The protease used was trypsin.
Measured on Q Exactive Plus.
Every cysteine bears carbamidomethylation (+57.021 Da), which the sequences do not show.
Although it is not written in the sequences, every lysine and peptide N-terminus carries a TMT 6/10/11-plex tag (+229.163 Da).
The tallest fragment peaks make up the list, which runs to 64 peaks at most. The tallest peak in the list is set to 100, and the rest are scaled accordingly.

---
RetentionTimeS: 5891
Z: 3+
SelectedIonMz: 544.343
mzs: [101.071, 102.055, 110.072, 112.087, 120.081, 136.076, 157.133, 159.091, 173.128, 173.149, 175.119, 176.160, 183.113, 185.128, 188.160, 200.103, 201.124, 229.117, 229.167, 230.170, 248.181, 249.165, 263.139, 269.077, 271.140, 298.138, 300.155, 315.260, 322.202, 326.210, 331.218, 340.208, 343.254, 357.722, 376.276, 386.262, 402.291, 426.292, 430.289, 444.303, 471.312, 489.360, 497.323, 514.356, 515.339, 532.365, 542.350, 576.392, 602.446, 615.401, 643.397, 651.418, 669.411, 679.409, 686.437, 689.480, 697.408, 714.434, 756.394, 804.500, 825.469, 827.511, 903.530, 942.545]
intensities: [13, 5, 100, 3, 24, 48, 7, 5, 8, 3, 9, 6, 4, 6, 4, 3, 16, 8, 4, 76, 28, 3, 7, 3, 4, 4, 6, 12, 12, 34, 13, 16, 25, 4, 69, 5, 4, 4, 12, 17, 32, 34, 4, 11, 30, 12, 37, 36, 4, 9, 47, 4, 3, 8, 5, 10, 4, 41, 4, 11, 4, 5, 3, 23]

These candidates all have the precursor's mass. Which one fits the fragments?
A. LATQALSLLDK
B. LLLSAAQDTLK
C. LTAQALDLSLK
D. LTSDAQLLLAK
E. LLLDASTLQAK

C

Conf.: almost certain, 99%
Peak annotations: 101.071 -> imm. Q; 230.170 -> cleaved tag; 271.140 -> internal-AQA; 300.155 -> internal-ALD; 315.260 -> a1+; 343.254 -> b1+; 376.276 -> y1+; 426.292 -> b2-H2O+; 444.303 -> b2+; 489.360 -> y2+; 497.323 -> b3-H2O+; 515.339 -> b3+; 576.392 -> y3+; 615.401 -> a4+; 643.397 -> b4+; 686.437 -> a5+; 689.480 -> y4+; 697.408 -> b5-NH3+; 714.434 -> b5+; 804.500 -> y5+; 827.511 -> b6+; 942.545 -> b7+